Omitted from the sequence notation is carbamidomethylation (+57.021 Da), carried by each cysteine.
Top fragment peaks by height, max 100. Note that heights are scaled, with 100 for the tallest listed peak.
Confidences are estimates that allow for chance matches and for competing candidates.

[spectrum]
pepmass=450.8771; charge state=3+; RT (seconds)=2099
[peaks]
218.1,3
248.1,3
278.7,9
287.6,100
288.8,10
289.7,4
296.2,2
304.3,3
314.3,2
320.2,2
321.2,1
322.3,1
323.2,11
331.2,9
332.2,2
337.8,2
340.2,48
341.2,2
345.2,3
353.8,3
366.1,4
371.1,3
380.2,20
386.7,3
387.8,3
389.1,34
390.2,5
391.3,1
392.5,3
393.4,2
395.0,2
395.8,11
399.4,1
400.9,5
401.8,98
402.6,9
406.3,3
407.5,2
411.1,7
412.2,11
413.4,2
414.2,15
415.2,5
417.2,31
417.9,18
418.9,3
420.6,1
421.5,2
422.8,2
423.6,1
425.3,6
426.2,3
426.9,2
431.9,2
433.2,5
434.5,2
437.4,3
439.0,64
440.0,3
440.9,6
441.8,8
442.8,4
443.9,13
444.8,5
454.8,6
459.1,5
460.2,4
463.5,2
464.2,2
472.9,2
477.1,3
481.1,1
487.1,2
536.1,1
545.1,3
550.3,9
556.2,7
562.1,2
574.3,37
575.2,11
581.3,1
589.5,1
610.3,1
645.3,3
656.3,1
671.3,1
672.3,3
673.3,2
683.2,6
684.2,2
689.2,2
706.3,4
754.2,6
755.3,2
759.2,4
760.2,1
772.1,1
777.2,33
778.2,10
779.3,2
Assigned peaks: y5 574.3; y5^2+ 287.6; y6 +A 645.3; y6^2+ 323.2; b3 +S(ph)RT 425.3; b6 +PPS 706.3; b7 +A 777.2; b7^2+ 389.1; b7-H3PO4^2+ 340.2; b7-H2O^2+ 380.2; y5 13C 575.2; b7 13C 778.2
Sequence: S(ph)RTPPSAPSQSR
Estimated probability: 0.45
Also possible: SRT(ph)PPSAPSQSR [0.45]; SRTPPS(ph)APSQSR [0.05]
Protein: Serine/arginine repetitive matrix protein 2 (Srrm2, Q8BTI8) | Taxon: Mus musculus | Measured neutral mass: 1349.609 Da

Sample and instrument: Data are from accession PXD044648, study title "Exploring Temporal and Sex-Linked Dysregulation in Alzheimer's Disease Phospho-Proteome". The sample material stems from Mus musculus. Sample conditions: material: hippocampus; time: 9 months of age; extract: TiO2-enriched phosphopeptides. Peptides were generated by digestion with trypsin. MS2 spectra: CID, acquired on LTQ Orbitrap Elite. Fragment masses are of low resolution, good to about 0.5 m/z.